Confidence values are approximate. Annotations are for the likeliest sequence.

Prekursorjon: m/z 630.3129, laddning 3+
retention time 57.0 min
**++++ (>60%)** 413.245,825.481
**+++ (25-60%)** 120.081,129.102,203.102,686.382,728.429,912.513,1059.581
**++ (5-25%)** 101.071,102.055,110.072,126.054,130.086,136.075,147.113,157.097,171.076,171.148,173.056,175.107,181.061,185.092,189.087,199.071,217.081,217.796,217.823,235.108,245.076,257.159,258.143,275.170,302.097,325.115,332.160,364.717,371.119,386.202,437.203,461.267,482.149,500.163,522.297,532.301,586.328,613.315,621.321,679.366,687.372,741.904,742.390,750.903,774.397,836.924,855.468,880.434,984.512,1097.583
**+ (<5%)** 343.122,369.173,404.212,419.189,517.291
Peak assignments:
* 147.11 = y1
* 275.17 = y2
* 404.21 = y3
* 517.29 = y4
* 522.30 = y9 2+
* 586.33 = y10 2+
* 686.38 = y12 2+
* 750.90 = y13 2+
* 836.92 = y15 2+
* 880.43 = y16 2+
* 217.08 = b2
* 129.10 = y1-H2O
* 130.09 = y1-NH3
* 257.16 = y2-H2O
* 258.14 = y2-NH3
* 386.20 = y3-H2O
* 621.32 = y11-NH3 2+
* 741.90 = y13-H2O 2+
* 742.39 = y13-NH3 2+
* 199.07 = b2-H2O
* 371.12 = b4-H2O
* 500.16 = b5-H2O
* 102.06 = a1
* 189.09 = a2
* 302.10 = int(GDE)
* 101.07 = imm. Q
Best candidate: ESGDELSQADRALIEQK
Match confidence: confident, 99%
Alternatives: none close
PTMs: none | Chemical formula: C77H129N23O32 | Backbone bonds with an ion: 10 of 16 | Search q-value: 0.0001 | Taxon: Mus musculus | Measured neutral mass: 1887.917 Da | Residues the ladder does not order: G3-D4, L6-S7, A9-L13

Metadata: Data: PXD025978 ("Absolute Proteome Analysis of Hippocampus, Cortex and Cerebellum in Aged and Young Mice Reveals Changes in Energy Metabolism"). Species: Mus musculus. Experimental condition: strain: C57BL/10J; extract: SDS lysate, MED FASP LysC and trypsin digest. Digestion protease: trypsin. Acquired on Q Exactive HF with HCD.